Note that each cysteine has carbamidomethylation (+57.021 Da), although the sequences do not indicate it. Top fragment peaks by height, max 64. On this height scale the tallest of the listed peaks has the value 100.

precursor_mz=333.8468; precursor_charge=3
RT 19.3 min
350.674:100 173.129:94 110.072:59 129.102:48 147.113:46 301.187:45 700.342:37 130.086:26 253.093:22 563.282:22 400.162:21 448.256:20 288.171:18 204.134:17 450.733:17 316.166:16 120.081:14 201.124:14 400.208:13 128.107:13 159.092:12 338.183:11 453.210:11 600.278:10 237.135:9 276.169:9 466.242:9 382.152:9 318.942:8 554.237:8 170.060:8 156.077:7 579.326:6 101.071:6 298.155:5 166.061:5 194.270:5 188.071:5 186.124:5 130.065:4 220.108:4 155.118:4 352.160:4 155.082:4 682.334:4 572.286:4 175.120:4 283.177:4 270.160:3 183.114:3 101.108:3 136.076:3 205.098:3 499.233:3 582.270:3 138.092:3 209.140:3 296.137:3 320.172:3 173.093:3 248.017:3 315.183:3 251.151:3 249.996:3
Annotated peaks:
mz,ion
350.674,y6(2+)
173.129,a2
110.072,H immonium
129.102,y1-H2O
147.113,y1
301.187,y3
700.342,y6
130.086,y1-NH3
253.093,internal-HD
563.282,y5
400.162,internal-HDF
448.256,y4
204.134,y2
450.733,y8(2+)
120.081,F immonium
201.124,b2
400.208,y7(2+)
338.183,internal-TVH
453.210,internal-TVHD
237.135,internal-VH
186.124,y2-H2O
352.160,internal-VHD
155.082,internal-PG
682.334,y6-H2O
283.177,y3-H2O
183.114,b2-H2O
101.108,K immonium
499.233,internal-VHDF
209.140,internal-VH-CO
320.172,internal-TVH-H2O
Plausible peptides:
  VTVHDFPGK, 0.99
Formula: C46H70N12O13; Monoisotopic mass: 998.5185 Da; Stretches of unproven order: none

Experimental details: The analysed material came from Homo sapiens. Conditions of this sample: material: blood plasma. Peptide fragmentation: HCD.